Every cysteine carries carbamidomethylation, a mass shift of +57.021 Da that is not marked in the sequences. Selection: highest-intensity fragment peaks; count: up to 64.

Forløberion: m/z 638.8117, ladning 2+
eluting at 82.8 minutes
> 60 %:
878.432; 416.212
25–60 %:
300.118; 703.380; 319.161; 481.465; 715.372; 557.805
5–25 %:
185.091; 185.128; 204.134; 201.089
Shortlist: {"SPDVYELSNPR": "90%"}
Modifications: none | Elemental formula: C55H85N15O20 | Matched intensity: 41% | Bond coverage: 4 of 10 | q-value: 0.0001 | Observed mass: 1275.609 Da | Order not fixed by the main ion series: S1-P2, E6-R11
Peaks accounted for:
mz,ion
185.09,b2
300.12,b3
715.37,y6
878.43,y7

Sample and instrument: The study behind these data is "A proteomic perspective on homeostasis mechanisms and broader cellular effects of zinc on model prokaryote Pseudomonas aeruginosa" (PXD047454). The sample derives from Pseudomonas aeruginosa PAO1. The sample: material: cells; medium: M9 minimal medium; time: 16 h (mid-log phase). Proteins were subjected to digestion with trypsin. The experiment used Q Exactive as its mass spectrometer.